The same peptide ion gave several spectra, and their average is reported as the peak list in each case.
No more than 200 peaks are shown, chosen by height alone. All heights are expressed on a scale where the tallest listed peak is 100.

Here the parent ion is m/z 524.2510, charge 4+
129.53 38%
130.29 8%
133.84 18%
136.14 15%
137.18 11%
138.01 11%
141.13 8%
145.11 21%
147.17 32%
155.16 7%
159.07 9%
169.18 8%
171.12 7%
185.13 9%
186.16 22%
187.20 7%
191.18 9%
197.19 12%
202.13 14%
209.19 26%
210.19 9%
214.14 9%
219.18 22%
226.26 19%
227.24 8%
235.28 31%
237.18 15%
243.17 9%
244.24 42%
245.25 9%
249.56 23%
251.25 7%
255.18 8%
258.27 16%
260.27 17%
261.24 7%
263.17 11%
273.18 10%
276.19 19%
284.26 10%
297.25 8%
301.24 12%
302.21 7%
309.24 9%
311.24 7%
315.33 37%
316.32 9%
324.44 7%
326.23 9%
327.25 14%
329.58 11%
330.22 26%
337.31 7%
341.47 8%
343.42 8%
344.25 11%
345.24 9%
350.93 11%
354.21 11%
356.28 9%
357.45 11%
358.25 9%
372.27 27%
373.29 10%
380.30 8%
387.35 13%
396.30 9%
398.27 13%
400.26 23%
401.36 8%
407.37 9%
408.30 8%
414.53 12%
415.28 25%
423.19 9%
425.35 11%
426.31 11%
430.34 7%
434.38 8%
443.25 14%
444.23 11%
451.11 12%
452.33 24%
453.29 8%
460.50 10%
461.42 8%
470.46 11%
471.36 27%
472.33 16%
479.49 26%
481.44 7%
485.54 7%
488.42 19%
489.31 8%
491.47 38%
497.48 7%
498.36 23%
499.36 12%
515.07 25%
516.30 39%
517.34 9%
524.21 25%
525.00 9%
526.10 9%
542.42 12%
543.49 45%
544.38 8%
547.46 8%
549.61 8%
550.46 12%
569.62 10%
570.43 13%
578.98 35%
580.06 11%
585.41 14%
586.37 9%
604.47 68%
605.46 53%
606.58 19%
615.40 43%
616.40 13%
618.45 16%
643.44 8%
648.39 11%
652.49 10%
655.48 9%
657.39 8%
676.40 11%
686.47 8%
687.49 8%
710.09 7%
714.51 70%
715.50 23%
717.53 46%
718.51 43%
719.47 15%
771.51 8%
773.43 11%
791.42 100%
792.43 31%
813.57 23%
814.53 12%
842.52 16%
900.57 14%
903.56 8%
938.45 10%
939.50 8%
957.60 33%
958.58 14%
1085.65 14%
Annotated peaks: y1 (147.17) | y2 (244.24) | y3 (315.33) | y4 (452.33) | y5 (615.40) | y6 (714.51) | y7 (813.57) | y8 (900.57) | y9 (957.60) | y10++ (515.07) | y11 (1085.65) | y11++ (543.49) | y12++ (578.98) | y13++ (652.49) | y14++ (710.09) | b2 (214.14) | b5 (415.28) | b6 (516.30) | b7 (676.40) | b8 (791.42) | b9 (938.45) | y2-H2O (226.26) | y3-H2O (297.25) | y18-H2O++ (903.56) | b2-NH3 (197.19) | b5-NH3 (398.27) | a2 (186.16) | immonium Y (136.14) | y4 13C (453.29) | b6 13C (517.34) | y5 13C (616.40) | y6 13C (715.50) | b8 13C (792.43) | y7 13C (814.53) | y9 13C (958.58)
First choice: GRGSGTC(cam)DFAGAGSVVYHAPK
Estimated probability: 99%
Monoisotopic mass: 2092.9749 Da
Explained intensity: 35%
Bond coverage: 17 of 20

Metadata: Organism(s): Zea mays. The experiment used HCD for fragmentation. MS2 resolution: low (0.5 m/z tolerance).